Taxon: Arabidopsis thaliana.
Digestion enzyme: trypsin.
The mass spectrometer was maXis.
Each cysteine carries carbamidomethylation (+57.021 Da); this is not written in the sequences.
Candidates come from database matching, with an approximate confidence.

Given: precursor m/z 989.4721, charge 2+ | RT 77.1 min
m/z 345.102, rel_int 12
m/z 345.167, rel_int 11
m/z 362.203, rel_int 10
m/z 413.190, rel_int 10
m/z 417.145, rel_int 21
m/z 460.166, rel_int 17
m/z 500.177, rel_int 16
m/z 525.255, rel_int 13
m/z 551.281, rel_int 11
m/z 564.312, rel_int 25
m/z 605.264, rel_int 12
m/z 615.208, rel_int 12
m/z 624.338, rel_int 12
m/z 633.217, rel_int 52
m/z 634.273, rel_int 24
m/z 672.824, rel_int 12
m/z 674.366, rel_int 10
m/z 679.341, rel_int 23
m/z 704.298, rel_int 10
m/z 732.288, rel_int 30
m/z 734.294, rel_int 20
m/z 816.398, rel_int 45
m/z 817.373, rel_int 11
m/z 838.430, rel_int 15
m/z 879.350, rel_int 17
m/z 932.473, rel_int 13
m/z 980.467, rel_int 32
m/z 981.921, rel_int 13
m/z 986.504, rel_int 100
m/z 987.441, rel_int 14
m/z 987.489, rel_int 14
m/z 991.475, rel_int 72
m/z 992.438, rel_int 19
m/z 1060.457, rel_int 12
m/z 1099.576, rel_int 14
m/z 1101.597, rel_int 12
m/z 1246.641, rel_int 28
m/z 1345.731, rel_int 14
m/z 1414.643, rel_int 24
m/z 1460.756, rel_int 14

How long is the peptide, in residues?
The peptide is 16 residues long.

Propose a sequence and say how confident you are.
[Acetyl]-MENTDVFLGLHDFLER
Estimated confidence: near certain, 99%
Competing matches: none

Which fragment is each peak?
b3+ 417.145 | ENTD internal 460.166 | b4-H2O+ 500.177 | y4+ 564.312 | b5-H2O+ 615.208 | b5+ 633.217 | y5+ 679.341 | b6+ 732.288 | y6+ 816.398 | y14++ 838.430 | b7+ 879.350 | precursor-H2O++ 980.467 | y8+ 986.504 | b8+ 992.438 | y9+ 1099.576 | y10+ 1246.641 | y11+ 1345.731 | b12+ 1414.643 | y12+ 1460.756

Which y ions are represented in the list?
y4, y5, y6, y8, y9, y10, y11, y12 and y14.

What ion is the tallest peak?
m/z 986.504 corresponds to y8+, i.e. the last 8 residues (GLHDFLER), charge 1+.